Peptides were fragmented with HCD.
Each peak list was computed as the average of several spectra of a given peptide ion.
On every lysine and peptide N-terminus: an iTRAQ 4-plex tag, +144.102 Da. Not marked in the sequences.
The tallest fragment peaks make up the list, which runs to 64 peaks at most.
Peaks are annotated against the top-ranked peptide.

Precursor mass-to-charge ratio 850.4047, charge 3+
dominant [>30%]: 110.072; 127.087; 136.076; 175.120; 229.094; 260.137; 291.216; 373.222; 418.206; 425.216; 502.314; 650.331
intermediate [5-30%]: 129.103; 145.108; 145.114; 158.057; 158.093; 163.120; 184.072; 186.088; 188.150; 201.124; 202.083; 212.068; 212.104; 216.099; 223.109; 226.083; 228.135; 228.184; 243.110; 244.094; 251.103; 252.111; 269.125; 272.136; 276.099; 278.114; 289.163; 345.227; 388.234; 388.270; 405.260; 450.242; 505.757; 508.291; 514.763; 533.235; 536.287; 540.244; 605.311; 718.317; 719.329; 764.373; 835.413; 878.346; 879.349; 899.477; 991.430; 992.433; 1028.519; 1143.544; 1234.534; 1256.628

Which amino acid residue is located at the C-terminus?
Arginine, symbol R.

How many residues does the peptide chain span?
A total of 19 residues.

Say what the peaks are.
136.08 (Imm-Y); 145.11 (intact tag); 158.09 (y1-NH3); 175.12 (y1); 186.09 (NA internal); 216.10 (NT internal); 223.11 (YS-CO internal); 226.08 (EN-H2O internal); 229.09 (NN internal); 244.09 (EN internal); 251.10 (YS internal); 260.14 (b1); 278.11 (YN internal); 345.23 (a2); 373.22 (b2); 388.23 (KD internal); 425.22 (y3); 450.24 (y6²⁺); 505.76 (y7-H2O²⁺); 508.29 (a3); 514.76 (y7²⁺); 536.29 (b3); 540.24 (y4); 650.33 (b4); 764.37 (b5); 835.41 (b6); 899.48 (y6); 1028.52 (y7); 1143.54 (y8); 1256.63 (y9)

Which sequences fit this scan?
DIYNNAENNTIDESKDYSR - very high, 99%

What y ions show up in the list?
y1, y3, y4, y6, y7, y8 and y9.

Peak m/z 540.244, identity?
Ion y4 is the peak at m/z 540.244: the last 4 residues (DYSR), charge 1+.